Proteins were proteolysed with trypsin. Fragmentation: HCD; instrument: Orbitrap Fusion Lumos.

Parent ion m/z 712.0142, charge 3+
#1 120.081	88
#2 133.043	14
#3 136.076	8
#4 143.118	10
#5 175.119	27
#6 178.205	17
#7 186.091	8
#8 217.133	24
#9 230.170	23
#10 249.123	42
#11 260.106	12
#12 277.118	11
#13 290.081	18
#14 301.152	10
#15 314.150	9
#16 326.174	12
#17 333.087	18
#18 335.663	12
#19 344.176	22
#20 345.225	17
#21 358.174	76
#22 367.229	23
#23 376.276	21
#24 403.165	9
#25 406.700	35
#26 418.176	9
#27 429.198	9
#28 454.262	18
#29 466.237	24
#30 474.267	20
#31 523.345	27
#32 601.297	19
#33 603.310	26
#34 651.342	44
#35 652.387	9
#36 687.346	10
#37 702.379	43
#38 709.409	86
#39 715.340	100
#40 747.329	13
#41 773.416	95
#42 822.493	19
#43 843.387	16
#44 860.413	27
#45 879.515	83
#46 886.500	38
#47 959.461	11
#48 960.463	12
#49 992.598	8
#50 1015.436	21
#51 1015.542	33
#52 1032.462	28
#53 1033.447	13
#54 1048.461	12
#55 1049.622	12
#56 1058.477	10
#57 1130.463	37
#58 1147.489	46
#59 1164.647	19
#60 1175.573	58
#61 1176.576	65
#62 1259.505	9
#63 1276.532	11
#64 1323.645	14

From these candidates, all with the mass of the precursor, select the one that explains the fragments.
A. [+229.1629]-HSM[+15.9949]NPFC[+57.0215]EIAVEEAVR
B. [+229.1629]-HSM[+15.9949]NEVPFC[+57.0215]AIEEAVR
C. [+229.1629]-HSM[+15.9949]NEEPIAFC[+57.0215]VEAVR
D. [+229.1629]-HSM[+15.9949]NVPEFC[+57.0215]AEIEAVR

A fits best. For the b and y ions, the match counts are 17 for A, 10 for B, 9 for C and 9 for D.

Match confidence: 0.99
Labelled peaks: 120.081 -> immonium F; 133.043 -> immonium C(cam); 175.119 -> y1; 230.170 -> tag ion; 290.081 -> internal-C[+57.0215]E; 301.152 -> b3(2+); 345.225 -> y3; 358.174 -> b4(2+); 367.229 -> b1; 403.165 -> internal-C[+57.0215]EI; 406.700 -> b5(2+); 429.198 -> internal-AVEE; 454.262 -> b2; 474.267 -> y4; 601.297 -> b3; 603.310 -> y5; 651.342 -> b4-64; 687.346 -> a4; 702.379 -> y6; 715.340 -> b4; 773.416 -> y7; 886.500 -> y8; 959.461 -> b6; 960.463 -> b6 isotope; 1015.542 -> y9; 1175.573 -> y10; 1176.576 -> y10 isotope